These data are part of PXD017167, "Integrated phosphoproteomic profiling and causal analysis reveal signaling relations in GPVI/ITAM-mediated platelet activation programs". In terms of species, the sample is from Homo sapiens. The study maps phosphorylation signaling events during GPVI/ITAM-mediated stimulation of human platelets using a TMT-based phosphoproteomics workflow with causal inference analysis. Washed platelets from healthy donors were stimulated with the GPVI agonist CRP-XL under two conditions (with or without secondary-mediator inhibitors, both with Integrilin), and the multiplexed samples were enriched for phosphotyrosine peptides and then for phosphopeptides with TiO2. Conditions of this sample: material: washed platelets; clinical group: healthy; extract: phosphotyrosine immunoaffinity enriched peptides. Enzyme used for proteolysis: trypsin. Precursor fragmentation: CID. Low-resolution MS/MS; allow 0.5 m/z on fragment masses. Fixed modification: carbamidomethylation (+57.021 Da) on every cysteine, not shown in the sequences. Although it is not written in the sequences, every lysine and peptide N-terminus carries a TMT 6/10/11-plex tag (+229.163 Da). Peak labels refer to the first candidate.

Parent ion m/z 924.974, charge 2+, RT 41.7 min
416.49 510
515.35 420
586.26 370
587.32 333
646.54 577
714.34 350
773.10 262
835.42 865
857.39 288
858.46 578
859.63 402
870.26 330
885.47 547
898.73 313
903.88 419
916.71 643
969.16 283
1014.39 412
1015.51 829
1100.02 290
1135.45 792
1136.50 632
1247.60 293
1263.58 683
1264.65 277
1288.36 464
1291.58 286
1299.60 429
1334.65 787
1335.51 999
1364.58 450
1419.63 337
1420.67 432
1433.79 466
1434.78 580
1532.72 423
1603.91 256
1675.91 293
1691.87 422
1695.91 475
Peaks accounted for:
835.42,y8
1135.45,y11
1334.65,y13
1263.58,y12
1136.50,y11 iso1
885.47,b7
1433.79,y14
1532.72,b13
515.35,b3
1014.39,b8
586.26,b4
714.34,b5
1419.63,b12
857.39,a7
1291.58,b10
1264.65,y12 iso1
773.10,y15-H2O(2+)
1603.91,b14
ID: GEVAQGNENYAGIAAR [99%]
Modifications: only the fixed ones; Molecular formula: C75[13C]4H126N23[15N]O27; Theoretical neutral mass: 1847.9329 Da; Share of listed intensity explained: 45%; Backbone bonds with an ion: 10 of 15; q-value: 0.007; Source protein: Talin-1 (TLN1, Q9Y490); Residues: 1107-1122; Measured neutral mass: 1847.933 Da; Termini: one end was not made by the enzyme; Residues whose order the peaks leave open: G1-E2, G6-N7, N9-Y10, A11-G12, A15-R16